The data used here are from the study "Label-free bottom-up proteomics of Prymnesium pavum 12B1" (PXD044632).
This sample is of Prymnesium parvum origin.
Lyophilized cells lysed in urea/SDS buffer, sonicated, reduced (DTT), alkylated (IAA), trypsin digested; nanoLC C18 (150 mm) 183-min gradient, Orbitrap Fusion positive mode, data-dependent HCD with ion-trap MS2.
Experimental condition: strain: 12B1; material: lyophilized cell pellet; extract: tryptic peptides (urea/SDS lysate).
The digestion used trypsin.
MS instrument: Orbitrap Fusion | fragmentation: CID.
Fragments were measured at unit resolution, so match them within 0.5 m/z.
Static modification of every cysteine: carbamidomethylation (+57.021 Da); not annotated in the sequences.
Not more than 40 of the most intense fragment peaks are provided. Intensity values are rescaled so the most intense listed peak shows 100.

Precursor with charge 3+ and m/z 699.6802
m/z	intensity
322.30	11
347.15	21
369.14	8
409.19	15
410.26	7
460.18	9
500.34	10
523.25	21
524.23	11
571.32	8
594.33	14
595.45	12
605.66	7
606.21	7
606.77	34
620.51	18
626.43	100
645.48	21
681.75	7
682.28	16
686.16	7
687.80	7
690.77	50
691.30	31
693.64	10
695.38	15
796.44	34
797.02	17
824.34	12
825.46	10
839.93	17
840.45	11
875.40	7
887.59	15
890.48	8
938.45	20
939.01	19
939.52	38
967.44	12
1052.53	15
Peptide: YGPTSPAHAAEKPWTNLEK - probable, 90%
Modified residues: none
Formula: C95H141N25O29
Share of listed intensity explained: 35%
Bonds covered: 5 of 18
Measured neutral mass: 2096.019 Da
Stretches of unproven order: Y1-G2, P6-K12, P13-K19
Fragment assignments:
626.43 → y17^3
796.44 → y14^2
645.48 → b13-H2O^2 or y18^3
939.01 → y17^2
839.93 → y15^2
887.59 → y7
594.33 → y16^3
693.64 → precursor-H2O^3
890.48 → y16^2
606.21 → b12^2